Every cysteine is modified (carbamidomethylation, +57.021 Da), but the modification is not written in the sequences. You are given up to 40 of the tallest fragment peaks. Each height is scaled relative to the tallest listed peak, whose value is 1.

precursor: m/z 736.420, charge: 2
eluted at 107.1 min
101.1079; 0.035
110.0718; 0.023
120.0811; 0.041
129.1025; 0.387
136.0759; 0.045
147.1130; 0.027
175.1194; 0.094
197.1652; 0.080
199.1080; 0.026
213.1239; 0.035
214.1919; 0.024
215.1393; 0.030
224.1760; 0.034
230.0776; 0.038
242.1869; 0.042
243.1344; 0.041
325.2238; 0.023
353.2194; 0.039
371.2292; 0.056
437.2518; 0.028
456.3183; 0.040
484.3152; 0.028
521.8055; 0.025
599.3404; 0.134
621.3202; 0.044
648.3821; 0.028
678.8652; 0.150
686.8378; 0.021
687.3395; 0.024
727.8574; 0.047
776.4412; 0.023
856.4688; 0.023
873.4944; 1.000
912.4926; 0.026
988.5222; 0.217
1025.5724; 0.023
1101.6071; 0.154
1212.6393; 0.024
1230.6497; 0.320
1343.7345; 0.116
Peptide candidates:
1. KIEIDPQFQVVR (0.99)
PTMs: none
Monoisotopic mass: 1470.8195 Da
Cleavages seen: 8 of 11
Protein match: Keratin, type II cytoskeletal 78 (KRT78, Q8N1N4)
Ion assignments:
101.1079; 0.035 a1
110.0718; 0.023 ?
120.0811; 0.041 immonium F
129.1025; 0.387 ?
136.0759; 0.045 ?
147.1130; 0.027 ?
175.1194; 0.094 y1
197.1652; 0.080 ?
199.1080; 0.026 ?
213.1239; 0.035 ?
214.1919; 0.024 a2
215.1393; 0.030 internal-IE-CO
224.1760; 0.034 b2-H2O
230.0776; 0.038 ?
242.1869; 0.042 b2
243.1344; 0.041 internal-IE
325.2238; 0.023 ?
353.2194; 0.039 b3-H2O
371.2292; 0.056 b3
437.2518; 0.028 y7^2+
456.3183; 0.040 a4
484.3152; 0.028 b4
521.8055; 0.025 ?
599.3404; 0.134 b5
621.3202; 0.044 ?
648.3821; 0.028 y5
678.8652; 0.150 ?
686.8378; 0.021 ?
687.3395; 0.024 ?
727.8574; 0.047 ?
776.4412; 0.023 y6
856.4688; 0.023 y7-NH3
873.4944; 1.000 y7
912.4926; 0.026 ?
988.5222; 0.217 y8
1025.5724; 0.023 ?
1101.6071; 0.154 y9
1212.6393; 0.024 y10-H2O
1230.6497; 0.320 y10
1343.7345; 0.116 y11

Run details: Biological source: Homo sapiens. Recorded for this sample: material: stimulated saliva; extract: LysC and trypsin digest; method: nano-LC C18 reversed phase, Q Exactive HF, top12 DDA HCD. These are HCD spectra.